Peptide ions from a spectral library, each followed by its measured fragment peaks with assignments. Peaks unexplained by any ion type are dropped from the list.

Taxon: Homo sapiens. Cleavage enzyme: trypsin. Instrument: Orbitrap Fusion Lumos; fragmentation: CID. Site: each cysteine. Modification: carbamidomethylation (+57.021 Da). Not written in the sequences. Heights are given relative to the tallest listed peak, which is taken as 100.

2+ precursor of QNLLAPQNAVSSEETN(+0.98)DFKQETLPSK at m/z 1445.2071
(933.4777, 17) <b9-NH3>
(1032.5417, 8) <b10-NH3>
(1077.5909, 50) <y9>
(1166.5477, 17) <y21-H2O++>
(1174.6064, 5) <y10-H2O>
(1175.5573, 100) <y21++>
(1192.6174, 54) <y10>
(1211.0739, 46) <y22++>
(1267.6202, 10) <y23++>
(1271.6072, 7) <b23-NH3++>
(1307.6449, 23) <y11>
(1324.1556, 6) <y24++>
(1335.6361, 4) <b13-NH3>
(1408.6969, 14) <y12>
(1537.7402, 15) <y13>
(1666.7683, 9) <y14>
(1679.7883, 10) <b16-H2O>
(1697.8040, 6) <b16>
(1753.8102, 10) <y15>
(1794.8141, 6) <b17-H2O>
(1812.8087, 5) <b17>
(1840.8488, 32) <y16>
(1939.9175, 11) <y17>
Chance of being right: 99%